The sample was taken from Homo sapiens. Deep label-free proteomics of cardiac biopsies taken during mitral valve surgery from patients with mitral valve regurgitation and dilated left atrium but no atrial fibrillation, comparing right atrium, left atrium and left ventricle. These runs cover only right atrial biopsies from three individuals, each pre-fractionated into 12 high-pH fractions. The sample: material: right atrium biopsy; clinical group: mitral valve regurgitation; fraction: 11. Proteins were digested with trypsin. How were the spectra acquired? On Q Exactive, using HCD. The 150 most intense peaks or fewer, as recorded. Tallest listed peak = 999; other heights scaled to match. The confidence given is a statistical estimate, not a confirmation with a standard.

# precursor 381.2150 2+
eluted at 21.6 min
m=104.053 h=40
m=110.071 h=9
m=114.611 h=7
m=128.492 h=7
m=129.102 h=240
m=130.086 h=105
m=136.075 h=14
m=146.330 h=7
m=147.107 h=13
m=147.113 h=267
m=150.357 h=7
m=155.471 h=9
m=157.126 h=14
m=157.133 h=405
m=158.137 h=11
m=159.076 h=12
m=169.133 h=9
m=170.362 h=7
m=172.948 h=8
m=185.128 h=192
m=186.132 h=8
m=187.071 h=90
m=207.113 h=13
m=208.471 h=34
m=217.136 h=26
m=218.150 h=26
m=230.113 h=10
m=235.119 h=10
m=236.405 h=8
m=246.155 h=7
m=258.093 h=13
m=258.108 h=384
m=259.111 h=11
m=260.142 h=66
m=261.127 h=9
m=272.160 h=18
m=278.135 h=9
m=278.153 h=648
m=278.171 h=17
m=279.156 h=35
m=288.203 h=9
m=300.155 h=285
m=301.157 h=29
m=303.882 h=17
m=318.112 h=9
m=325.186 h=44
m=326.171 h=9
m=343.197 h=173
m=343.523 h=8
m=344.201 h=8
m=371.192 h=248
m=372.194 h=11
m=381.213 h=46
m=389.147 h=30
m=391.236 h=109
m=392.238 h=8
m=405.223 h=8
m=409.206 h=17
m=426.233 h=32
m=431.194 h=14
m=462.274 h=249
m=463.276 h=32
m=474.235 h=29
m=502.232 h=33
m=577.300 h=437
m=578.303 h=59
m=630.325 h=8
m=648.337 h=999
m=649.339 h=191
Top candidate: IAN[Deamidated]AIMK, 99%
Modifications: deamidation on N3; Formula: C33H60N8O10S; Mass error: +0.2 ppm; Explained intensity: 91%; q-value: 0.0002; Source protein: Fumarate hydratase, mitochondrial (FH, P07954); Species: Homo sapiens; Measured neutral mass: 760.415 Da; Stretches of unproven order: none
Peak assignments: 104.053: immonium M | 129.102: y1-H2O | 130.086: y1-NH3 | 147.113: y1 | 157.133: a2 | 158.137: a2 13C | 159.076: internal-AN[Deamidated]-CO | 185.128: b2 | 186.132: b2 13C | 187.071: internal-AN[Deamidated] | 258.108: internal-AN[Deamidated]A | 259.111: internal-AN[Deamidated]A 13C | 260.142: y2-H2O | 261.127: y2-NH3 | 272.160: a3 | 278.153: y2 | 279.156: y2 13C | 300.155: b3 | 301.157: b3 13C | 343.197: a4 | 344.201: a4 13C | 371.192: b4 | 372.194: b4 13C | 381.213: precursor++ | 391.236: y3 | 392.238: y3 13C | 431.194: internal-N[Deamidated]AIM | 462.274: y4 | 463.276: y4 13C | 577.300: y5 | 578.303: y5 13C | 648.337: y6 | 649.339: y6 13C